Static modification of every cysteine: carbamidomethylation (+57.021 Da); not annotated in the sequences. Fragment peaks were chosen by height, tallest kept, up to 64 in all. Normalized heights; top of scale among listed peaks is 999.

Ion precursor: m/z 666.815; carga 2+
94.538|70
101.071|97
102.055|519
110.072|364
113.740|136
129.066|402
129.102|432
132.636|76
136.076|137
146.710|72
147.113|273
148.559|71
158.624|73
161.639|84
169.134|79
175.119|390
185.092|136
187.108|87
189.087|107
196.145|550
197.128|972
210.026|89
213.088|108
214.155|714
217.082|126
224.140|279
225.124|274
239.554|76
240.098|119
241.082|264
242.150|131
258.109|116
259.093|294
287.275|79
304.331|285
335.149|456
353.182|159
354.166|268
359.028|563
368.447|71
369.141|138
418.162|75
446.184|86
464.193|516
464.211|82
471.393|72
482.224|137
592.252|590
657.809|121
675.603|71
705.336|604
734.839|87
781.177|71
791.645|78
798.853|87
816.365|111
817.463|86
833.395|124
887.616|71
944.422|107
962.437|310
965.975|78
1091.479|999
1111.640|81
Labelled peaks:
* 101.071 = a1
* 102.055 = immonium E
* 175.119 = y1
* 214.155 = a2
* 224.140 = b2-18
* 225.124 = b2-17
* 240.098 = int(EQ-18)
* 241.082 = int(EE-18)
* 242.150 = b2
* 258.109 = int(EQ)
* 259.093 = int(EE)
* 335.149 = y2
* 353.182 = b3-18
* 354.166 = b3-17
* 446.184 = y3-18
* 464.193 = y3
* 482.224 = b4-18
* 592.252 = y4
* 657.809 = parent-18(2+)
* 705.336 = y5
* 816.365 = y6-17
* 833.395 = y6
* 944.422 = y7-18
* 962.437 = y7
* 1091.479 = y8
Proposed peptide: QIEEQLQECR, 99%
PTMs: only the fixed ones; Chemical formula: C53H89N17O21S; Bonds covered: 8 of 9; Neutral mass: 1331.615 Da; Residues whose order the peaks leave open: Q1-I2

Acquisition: Protein cleavage by trypsin. What were the spectra measured on? Q Exactive.